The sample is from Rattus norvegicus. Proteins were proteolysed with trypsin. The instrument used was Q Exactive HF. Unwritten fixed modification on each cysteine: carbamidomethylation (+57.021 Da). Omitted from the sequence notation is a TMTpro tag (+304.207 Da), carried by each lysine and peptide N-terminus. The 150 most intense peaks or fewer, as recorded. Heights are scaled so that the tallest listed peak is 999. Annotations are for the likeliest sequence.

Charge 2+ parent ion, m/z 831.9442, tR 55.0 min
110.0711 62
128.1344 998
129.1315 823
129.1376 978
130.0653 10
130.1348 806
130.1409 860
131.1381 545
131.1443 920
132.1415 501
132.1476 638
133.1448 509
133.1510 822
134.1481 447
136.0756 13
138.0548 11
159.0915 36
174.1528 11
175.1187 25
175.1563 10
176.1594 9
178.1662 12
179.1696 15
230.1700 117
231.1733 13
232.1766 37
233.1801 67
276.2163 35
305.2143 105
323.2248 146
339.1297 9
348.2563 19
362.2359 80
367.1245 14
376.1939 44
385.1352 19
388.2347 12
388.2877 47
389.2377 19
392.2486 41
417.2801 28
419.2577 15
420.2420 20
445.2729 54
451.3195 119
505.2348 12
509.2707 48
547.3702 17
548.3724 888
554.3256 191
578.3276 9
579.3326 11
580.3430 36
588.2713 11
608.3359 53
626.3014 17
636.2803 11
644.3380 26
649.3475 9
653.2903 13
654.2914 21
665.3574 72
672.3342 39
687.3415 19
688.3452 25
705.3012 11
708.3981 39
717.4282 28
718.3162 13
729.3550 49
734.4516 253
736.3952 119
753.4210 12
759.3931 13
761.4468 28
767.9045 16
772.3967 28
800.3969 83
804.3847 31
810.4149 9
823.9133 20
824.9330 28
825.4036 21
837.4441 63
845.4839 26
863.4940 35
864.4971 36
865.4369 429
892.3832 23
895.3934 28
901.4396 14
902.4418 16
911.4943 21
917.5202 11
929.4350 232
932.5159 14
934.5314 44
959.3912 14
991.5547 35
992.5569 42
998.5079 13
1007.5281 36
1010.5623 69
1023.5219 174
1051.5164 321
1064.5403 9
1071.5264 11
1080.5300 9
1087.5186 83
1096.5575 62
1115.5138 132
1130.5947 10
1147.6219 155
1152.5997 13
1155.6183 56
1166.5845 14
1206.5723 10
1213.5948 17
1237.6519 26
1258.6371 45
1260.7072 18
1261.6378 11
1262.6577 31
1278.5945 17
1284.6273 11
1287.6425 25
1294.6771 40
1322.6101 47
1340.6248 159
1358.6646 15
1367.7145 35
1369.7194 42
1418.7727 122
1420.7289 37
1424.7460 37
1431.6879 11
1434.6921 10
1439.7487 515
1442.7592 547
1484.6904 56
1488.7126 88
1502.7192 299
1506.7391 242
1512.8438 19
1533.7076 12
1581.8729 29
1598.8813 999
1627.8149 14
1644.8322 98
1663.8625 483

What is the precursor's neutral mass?
By the relation M = (m/z − 1.00728) × 2, M is 1661.874 Da.

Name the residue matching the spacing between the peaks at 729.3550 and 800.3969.
The residue matching the gap of 71.0419 is alanine (A), residue mass 71.0371.

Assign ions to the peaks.
* 451.32 = y1
* 548.37 = y2
* 734.45 = y3
* 863.49 = y4
* 934.53 = y5
* 991.55 = y6
* 362.24 = b1
* 509.27 = b2
* 672.33 = b3
* 729.36 = b4
* 800.40 = b5
* 929.44 = b6
* 1115.51 = b7
* 717.43 = y3-NH3
* 845.48 = y4-H2O
* 1237.65 = y8-CH4SO
* 1284.63 = y8-NH3
* 445.27 = b2-CH4SO
* 608.34 = b3-CH4SO
* 665.36 = b4-CH4SO
* 736.40 = b5-CH4SO
* 865.44 = b6-CH4SO
* 1051.52 = b7-CH4SO
* 644.34 = a3
* 772.40 = a5
* 901.44 = a6
* 1087.52 = a7
* 136.08 = imm Y
* 159.09 = imm W
* 305.21 = intact tag
* 128.13 = reporter
* 129.13 = reporter
* 129.14 = reporter
* 130.13 = reporter
* 130.14 = reporter
* 131.14 = reporter
* 131.14 = reporter
* 132.14 = reporter
* 132.15 = reporter
* 133.14 = reporter
* 133.15 = reporter
* 134.15 = reporter
* 864.50 = y4 isotope
* 992.56 = y6 isotope

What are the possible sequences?
GM[+15.9949]YGAEWPK
Reliability: firm

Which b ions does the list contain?
b1, b2, b3, b4, b5, b6 and b7.

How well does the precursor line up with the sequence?
A theoretical m/z of 831.9439 puts the error at +0.4 ppm.

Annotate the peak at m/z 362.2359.
m/z 362.2359 = b1; the first residue (G), charge 1+.